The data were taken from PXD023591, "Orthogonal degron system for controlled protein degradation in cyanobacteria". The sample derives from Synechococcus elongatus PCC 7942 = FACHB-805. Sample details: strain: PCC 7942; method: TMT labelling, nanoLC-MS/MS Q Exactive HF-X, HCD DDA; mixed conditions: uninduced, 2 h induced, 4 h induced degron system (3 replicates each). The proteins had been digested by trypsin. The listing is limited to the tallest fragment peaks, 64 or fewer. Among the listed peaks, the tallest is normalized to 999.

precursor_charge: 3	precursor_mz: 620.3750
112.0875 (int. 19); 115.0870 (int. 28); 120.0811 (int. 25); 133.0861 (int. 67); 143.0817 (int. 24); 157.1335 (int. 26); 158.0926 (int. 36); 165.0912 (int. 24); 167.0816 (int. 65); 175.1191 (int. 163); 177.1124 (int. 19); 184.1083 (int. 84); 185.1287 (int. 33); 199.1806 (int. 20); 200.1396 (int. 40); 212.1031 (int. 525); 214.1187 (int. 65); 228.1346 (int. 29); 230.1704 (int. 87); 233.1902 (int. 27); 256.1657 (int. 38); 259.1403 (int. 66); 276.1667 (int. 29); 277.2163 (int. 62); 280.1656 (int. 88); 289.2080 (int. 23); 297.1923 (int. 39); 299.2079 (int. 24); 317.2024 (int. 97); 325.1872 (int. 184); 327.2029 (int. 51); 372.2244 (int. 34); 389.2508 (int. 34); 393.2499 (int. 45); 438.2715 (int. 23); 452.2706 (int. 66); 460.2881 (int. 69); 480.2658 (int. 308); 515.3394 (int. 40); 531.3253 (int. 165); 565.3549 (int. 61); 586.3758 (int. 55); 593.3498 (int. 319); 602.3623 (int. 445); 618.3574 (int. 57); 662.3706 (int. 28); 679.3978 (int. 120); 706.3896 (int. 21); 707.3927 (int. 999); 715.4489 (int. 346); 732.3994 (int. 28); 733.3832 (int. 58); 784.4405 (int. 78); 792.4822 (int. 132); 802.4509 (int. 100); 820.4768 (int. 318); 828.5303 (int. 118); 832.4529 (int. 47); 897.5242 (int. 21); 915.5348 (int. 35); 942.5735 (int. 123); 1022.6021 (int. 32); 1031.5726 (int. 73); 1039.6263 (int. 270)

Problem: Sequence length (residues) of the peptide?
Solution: Residue count: 15.

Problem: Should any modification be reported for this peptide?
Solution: Yes: a TMT 6/10/11-plex tag on the N-terminus.

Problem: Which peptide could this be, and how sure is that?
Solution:
1) (tmt)-SYLNIPNIIAAALTR (prob. 0.99)

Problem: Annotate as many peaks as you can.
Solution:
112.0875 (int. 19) imm R-NH3; 115.0870 (int. 28) int(AA-CO); 120.0811 (int. 25) unassigned; 133.0861 (int. 67) unassigned; 143.0817 (int. 24) int(AA); 157.1335 (int. 26) int(IA-CO); 158.0926 (int. 36) y1-NH3; 165.0912 (int. 24) unassigned; 167.0816 (int. 65) unassigned; 175.1191 (int. 163) y1; 177.1124 (int. 19) unassigned; 184.1083 (int. 84) int(PN-CO); 185.1287 (int. 33) int(IA); 199.1806 (int. 20) unassigned; 200.1396 (int. 40) int(LN-CO); 212.1031 (int. 525) int(PN); 214.1187 (int. 65) int(AAA); 228.1346 (int. 29) int(LN); 230.1704 (int. 87) intact tag; 233.1902 (int. 27) unassigned; 256.1657 (int. 38) int(IAA); 259.1403 (int. 66) y2-NH3; 276.1667 (int. 29) y2; 277.2163 (int. 62) unassigned; 280.1656 (int. 88) unassigned; 289.2080 (int. 23) a1; 297.1923 (int. 39) unassigned; 299.2079 (int. 24) unassigned; 317.2024 (int. 97) b1; 325.1872 (int. 184) int(NIP); 327.2029 (int. 51) int(IAAA); 372.2244 (int. 34) y3-NH3; 389.2508 (int. 34) y3; 393.2499 (int. 45) unassigned; 438.2715 (int. 23) int(LNIP); 452.2706 (int. 66) a2; 460.2881 (int. 69) y4; 480.2658 (int. 308) b2; 515.3394 (int. 40) unassigned; 531.3253 (int. 165) y5; 565.3549 (int. 61) a3; 586.3758 (int. 55) unassigned; 593.3498 (int. 319) b3; 602.3623 (int. 445) y6; 618.3574 (int. 57) unassigned; 662.3706 (int. 28) unassigned; 679.3978 (int. 120) a4; 706.3896 (int. 21) unassigned; 707.3927 (int. 999) b4; 715.4489 (int. 346) y7; 732.3994 (int. 28) unassigned; 733.3832 (int. 58) unassigned; 784.4405 (int. 78) unassigned; 792.4822 (int. 132) a5; 802.4509 (int. 100) unassigned; 820.4768 (int. 318) b5; 828.5303 (int. 118) y8; 832.4529 (int. 47) unassigned; 897.5242 (int. 21) unassigned; 915.5348 (int. 35) unassigned; 942.5735 (int. 123) y9; 1022.6021 (int. 32) y10-NH3; 1031.5726 (int. 73) b7; 1039.6263 (int. 270) y10

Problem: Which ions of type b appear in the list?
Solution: b1, b2, b3, b4, b5 and b7.

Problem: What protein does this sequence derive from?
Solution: Biotin carboxylase (accC, Q54755), residues 60 to 74.

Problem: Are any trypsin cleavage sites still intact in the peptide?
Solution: Count: 0.